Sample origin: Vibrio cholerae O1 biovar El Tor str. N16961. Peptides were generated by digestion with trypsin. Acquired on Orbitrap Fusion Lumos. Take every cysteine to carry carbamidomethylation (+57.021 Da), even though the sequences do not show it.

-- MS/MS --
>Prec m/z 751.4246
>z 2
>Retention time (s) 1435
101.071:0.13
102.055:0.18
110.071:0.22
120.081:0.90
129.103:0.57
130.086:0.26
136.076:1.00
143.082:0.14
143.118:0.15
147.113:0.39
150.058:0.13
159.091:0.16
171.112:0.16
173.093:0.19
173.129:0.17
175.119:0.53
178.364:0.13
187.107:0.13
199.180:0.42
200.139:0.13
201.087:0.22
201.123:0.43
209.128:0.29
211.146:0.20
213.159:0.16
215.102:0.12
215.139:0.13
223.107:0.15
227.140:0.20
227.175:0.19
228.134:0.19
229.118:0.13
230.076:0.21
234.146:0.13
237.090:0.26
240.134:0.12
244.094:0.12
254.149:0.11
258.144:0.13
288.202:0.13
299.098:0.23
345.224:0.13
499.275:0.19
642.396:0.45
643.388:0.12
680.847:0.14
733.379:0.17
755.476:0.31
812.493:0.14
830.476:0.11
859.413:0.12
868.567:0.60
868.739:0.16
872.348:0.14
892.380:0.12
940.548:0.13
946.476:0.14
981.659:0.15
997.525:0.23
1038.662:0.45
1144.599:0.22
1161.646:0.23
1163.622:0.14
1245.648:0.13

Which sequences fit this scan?
1. NDSFGILLPSIGLR	very high

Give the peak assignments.
- imm(F), 120.081
- y1, 175.119
- b2, 230.076
- SIG-18 internal, 240.134
- SIG internal, 258.144
- y2, 288.202
- b3-18, 299.098
- y3, 345.224
- y6, 642.396
- y7, 755.476
- y8, 868.567
- y9, 981.659
- y10, 1038.662

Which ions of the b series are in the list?
b2.